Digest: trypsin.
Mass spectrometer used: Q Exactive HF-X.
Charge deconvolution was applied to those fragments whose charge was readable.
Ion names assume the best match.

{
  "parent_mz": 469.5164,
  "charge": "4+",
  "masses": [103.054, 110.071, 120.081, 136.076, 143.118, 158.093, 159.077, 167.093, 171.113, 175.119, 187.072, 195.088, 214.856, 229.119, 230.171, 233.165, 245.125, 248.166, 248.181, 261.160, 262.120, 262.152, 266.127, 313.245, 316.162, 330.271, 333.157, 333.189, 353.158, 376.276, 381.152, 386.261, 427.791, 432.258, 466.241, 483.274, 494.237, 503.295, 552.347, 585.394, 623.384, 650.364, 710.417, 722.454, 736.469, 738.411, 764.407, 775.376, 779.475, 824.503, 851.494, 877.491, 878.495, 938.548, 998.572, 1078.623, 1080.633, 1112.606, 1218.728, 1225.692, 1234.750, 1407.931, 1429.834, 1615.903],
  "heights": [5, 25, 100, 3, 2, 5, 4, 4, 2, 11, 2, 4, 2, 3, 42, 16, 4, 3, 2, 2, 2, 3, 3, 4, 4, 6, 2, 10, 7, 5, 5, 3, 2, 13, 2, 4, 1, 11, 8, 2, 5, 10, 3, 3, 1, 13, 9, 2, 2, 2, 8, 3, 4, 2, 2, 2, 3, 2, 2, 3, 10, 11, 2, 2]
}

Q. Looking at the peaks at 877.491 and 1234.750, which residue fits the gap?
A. The peaks are 357.259 apart, matching lysine (K) with a TMT 6/10/11-plex tag with residue mass 357.258.

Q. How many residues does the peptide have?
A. Length: 15 residues.

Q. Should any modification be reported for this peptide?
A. Affirmative: a TMT 6/10/11-plex tag on K7.

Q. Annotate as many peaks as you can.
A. 175.119 (y1 +R), 262.152 (y2 +S), 333.189 (y3 +A), 432.258 (y4 +V), 503.295 (y5 +A), 650.364 (y6 +F), 764.407 (y7 +N), 877.491 (y8 +L), 1234.750 (y9 +K(tmt)), 261.160 (b2 +FL), 998.572 (b7), 1225.692 (b9 +LN), 158.093 (y1-NH3), 245.125 (y2-NH3), 316.162 (y3-NH3), 233.165 (a2), 143.118 (internal AV-CO), 159.077 (internal AS), 167.093 (internal GH-CO), 171.113 (internal AV), 187.072 (internal DA), 195.088 (internal GH), 229.119 (internal LD), 262.120 (internal NF), 266.127 (internal AGH), 333.157 (internal NFA), 381.152 (internal DAGH), 552.347 (internal GHK(tmt)), 585.394 (internal K(tmt)LN), 623.384 (internal AGHK(tmt)), 722.454 (internal HK(tmt)LN), 110.071 (H immonium), 120.081 (F immonium), 230.171 (tag ion)

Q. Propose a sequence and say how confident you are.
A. FLDAGHK(tmt)LNFAVASR
Conf.: 0.99

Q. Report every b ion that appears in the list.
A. b2, b7 and b9.

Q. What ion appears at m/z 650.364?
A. The peak at m/z 650.364 belongs to y6, i.e. the last 6 residues (FAVASR), charge 1+.

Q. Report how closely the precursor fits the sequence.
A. theoretical_mz=469.5164; error=0.0 ppm.

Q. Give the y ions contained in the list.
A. y1, y2, y3, y4, y5, y6, y7, y8 and y9.